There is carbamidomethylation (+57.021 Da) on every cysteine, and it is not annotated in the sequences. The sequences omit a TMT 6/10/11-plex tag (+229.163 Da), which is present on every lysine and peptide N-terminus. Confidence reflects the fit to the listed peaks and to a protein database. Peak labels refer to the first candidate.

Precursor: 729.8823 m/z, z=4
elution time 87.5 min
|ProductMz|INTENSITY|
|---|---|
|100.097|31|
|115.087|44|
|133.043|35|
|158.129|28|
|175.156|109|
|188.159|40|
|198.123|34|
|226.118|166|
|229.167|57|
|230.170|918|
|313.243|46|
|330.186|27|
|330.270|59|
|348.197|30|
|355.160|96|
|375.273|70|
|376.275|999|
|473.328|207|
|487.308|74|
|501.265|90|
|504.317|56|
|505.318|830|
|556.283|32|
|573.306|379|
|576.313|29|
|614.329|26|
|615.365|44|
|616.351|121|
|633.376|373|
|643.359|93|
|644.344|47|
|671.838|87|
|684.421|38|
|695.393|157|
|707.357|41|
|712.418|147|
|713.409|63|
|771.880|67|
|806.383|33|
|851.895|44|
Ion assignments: 376.28 (y1 +K), 473.33 (y2 +P), 614.33 (b6^2+), 671.84 (b7^2+ +D), 707.36 (b8^2+ +A), 771.88 (b9^2+ +E), 851.90 (b10^2+ +C), 133.04 (imm C(cam)), 230.17 (cleaved tag)
Top candidate: KCSYTEDAECIDGTIEIPK (confidence 0.90)
PTMs: only the fixed ones | Share of listed intensity explained: 41% | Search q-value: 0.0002 | Protein: Beta-2-glycoprotein 1 (APOH, P33703) | Taxon: Canis lupus

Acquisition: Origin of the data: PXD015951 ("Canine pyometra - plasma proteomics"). The sample derives from Canis lupus familiaris. Conditions of this sample: material: blood plasma. Proteolysis was carried out with trypsin. The instrument used was Q Exactive Plus.